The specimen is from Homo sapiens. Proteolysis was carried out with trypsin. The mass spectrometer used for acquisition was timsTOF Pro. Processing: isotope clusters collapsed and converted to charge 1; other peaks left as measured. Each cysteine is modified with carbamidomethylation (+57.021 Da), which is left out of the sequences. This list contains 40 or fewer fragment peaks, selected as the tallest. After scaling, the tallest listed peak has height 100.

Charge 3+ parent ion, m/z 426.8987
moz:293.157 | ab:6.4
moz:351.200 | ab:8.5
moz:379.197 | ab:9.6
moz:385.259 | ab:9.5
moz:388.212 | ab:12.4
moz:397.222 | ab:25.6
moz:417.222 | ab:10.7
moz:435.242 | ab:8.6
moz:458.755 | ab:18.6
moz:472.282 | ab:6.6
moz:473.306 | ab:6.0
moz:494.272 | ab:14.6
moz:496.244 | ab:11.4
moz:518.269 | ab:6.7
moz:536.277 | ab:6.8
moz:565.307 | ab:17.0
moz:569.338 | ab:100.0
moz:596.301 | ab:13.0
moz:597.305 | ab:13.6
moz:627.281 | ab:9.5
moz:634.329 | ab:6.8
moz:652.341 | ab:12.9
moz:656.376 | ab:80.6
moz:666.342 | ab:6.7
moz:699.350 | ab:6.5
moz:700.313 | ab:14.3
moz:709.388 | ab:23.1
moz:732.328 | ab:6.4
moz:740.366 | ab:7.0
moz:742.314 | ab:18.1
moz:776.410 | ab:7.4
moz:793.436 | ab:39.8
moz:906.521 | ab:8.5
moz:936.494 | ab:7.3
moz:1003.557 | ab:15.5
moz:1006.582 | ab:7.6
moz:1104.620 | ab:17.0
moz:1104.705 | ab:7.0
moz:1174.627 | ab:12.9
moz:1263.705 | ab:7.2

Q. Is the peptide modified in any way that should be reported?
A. No reportable modification.

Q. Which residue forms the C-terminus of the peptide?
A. Arginine [R].

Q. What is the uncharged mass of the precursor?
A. 1277.674 Da; that is (m/z − 1.00728) times 3.

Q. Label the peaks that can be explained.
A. 385.259 = y3; 472.282 = y4; 569.338 = y5; 656.376 = y6; 793.436 = y7; 397.222 = y7^2; 906.521 = y8; 1003.557 = y9; 1104.620 = y10; 496.244 = b10^2; 776.410 = y7-NH3; 388.212 = y7-H2O^2; 1174.627 = y11-NH3

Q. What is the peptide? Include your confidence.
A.
#1 SSTPLHSPSPIR	secure, 99%

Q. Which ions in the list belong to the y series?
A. y3, y4, y5, y6, y7, y8, y9 and y10.

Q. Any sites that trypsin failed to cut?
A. No, none.

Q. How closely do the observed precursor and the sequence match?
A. The theoretical value, m/z 426.8982, yields a relative error of +1.1 ppm.